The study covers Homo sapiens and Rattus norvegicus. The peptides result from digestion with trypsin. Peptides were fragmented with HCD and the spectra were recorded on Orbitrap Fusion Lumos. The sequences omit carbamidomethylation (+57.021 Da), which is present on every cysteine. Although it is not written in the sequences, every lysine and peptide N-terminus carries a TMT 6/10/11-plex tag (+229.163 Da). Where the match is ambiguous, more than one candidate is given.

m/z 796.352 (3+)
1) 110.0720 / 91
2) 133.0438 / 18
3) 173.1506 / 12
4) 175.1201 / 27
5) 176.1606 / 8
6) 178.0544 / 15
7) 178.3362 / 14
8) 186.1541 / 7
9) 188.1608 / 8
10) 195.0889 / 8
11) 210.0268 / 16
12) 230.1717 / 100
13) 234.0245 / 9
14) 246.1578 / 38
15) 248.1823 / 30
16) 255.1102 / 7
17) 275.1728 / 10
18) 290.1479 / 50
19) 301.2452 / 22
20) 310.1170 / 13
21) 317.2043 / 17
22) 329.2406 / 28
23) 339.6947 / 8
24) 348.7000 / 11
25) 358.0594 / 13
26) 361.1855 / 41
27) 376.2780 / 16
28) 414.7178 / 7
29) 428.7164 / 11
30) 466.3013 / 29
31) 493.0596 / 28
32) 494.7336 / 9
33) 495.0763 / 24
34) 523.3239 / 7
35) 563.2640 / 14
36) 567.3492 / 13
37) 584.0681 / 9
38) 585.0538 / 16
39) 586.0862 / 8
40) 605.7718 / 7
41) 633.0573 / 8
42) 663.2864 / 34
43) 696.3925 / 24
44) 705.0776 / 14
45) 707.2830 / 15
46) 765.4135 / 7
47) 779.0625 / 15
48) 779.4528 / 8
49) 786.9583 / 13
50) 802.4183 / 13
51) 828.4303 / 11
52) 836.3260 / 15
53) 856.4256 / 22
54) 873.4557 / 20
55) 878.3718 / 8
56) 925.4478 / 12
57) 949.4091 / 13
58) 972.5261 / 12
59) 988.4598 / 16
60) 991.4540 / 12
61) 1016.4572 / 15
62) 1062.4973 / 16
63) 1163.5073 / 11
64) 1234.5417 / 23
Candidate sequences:
1) VHTECCHGDLLECADDRA | 99%
Modifications: only the fixed ones
Elemental formula: C92[13C]4H152N29[15N]O35S3
Calculated mass: 2386.0303 Da
Matched intensity: 55%
Cleavages seen: 14 of 17
Protein: Albumin (ALB, P02768)
Residues: 265-282
Protein's organism: Homo sapiens
Precursor neutral mass: 2386.034 Da
Cleavage: one end was not made by the enzyme
Order not shown by the fragments: C13-D15, R17-A18
Assigned peaks: immonium H (110.0720), immonium C(cam) (133.0438), HG internal (195.0889), cleaved tag (230.1717), y2 (246.1578), b3-H2O(2+) (275.1728), a1 (301.2452), HGD internal (310.1170), b1 (329.2406), b4-H2O(2+) (339.6947), b4(2+) (348.7000), y3 (361.1855), b5(2+) (428.7164), b2 (466.3013), b3 (567.3492), b8(2+) (605.7718), b9(2+) (663.2864), b4 (696.3925), y6 (707.2830), a5 (828.4303), y7 (836.3260), b5 (856.4256), y8 (949.4091), a6 (988.4598), b6 (1016.4572), y9 (1062.4973), y11 (1234.5417)